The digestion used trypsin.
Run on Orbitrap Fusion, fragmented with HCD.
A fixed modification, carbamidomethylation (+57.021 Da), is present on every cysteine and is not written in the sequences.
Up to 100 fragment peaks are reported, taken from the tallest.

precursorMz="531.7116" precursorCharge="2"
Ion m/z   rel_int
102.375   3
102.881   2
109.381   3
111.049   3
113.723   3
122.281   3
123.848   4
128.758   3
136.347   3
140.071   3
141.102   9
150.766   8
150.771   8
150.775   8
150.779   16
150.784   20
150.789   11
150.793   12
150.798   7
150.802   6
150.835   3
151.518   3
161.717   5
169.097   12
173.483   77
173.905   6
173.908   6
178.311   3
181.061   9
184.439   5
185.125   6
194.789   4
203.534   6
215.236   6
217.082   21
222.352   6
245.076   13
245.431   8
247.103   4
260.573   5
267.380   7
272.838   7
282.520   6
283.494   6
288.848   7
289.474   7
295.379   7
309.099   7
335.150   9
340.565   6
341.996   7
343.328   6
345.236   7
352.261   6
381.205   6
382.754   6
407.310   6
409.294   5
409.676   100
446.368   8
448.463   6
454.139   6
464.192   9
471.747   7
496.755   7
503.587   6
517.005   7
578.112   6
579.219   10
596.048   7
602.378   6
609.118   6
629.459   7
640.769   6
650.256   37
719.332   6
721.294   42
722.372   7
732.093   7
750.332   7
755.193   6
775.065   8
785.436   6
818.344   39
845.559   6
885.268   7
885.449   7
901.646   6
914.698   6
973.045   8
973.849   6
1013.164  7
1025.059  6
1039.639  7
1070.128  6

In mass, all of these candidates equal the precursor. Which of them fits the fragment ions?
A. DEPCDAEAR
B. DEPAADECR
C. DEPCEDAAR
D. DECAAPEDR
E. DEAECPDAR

B
b and y ions that find a matching peak: 4 for A, 8 for B, 4 for C, 3 for D and 3 for E.

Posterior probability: 99%
Fragment assignments: 217.08 (a2) | 245.08 (b2) | 335.15 (y2) | 409.68 (y7++) | 464.19 (y3) | 579.22 (y4) | 650.26 (y5) | 721.29 (y6) | 818.34 (y7)